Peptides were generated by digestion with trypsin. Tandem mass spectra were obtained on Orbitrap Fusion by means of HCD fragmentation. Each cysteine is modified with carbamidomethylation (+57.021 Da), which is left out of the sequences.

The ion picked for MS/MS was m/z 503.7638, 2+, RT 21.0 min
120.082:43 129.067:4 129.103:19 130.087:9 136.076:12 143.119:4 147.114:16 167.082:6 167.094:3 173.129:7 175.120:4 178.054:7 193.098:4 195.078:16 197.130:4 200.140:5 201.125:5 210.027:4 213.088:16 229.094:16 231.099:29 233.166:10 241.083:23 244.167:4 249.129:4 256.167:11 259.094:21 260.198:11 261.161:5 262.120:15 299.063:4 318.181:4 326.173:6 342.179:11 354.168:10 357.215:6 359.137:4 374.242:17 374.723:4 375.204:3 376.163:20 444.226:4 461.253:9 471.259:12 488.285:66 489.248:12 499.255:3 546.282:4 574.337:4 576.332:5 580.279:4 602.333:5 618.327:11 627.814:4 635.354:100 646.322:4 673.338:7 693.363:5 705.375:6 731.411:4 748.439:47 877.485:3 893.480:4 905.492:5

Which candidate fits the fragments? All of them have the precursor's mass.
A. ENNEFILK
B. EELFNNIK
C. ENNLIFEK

Answer: B, EELFNNIK. The number of matched b and y ions is 3 for A, 10 for B and 2 for C.

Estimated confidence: 0.99
Fragment matches:
y_1	147.114
y_2	260.198
y_3	374.242
y_4	488.285
y_5	635.354
y_5(2+)	318.181
y_6	748.439
y_6(2+)	374.723
y_7	877.485
b_2	259.094
y_1-H2O	129.103
y_1-NH3	130.087
y_3-NH3	357.215
y_4-NH3	471.259
y_5-NH3	618.327
y_6-NH3	731.411
b_2-H2O	241.083
b_3-H2O	354.168
a_2	231.099
int. NN	229.094
int. LF-CO	233.166
int. LF	261.161
int. FN	262.120
int. NNI	342.179
int. LFN	375.204
int. FNN	376.163
int. LFNN	489.248
Imm-F	120.082